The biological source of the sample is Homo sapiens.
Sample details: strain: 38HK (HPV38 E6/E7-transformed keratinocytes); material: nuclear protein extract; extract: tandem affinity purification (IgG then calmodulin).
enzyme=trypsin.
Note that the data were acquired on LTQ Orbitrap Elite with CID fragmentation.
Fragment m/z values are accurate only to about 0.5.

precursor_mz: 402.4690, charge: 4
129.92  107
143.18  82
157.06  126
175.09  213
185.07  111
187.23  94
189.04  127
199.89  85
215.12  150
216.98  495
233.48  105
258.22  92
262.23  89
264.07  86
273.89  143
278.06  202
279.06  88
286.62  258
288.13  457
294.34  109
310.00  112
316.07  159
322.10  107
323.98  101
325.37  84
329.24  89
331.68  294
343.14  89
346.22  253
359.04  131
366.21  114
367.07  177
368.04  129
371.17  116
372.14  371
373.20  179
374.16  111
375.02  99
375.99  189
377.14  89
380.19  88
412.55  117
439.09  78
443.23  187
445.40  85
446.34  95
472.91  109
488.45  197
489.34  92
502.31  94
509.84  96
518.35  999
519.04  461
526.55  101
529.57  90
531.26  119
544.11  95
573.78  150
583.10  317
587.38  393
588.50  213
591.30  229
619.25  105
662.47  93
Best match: RTNAENE[Carbamidomethyl]FVTIKK (40%)
Peak identities: {"b_2 or y_2-NH3": 258.22, "b_3": 372.14, "b_4": 443.23, "y_8(2+)": 518.35, "y_9(2+)": 583.10}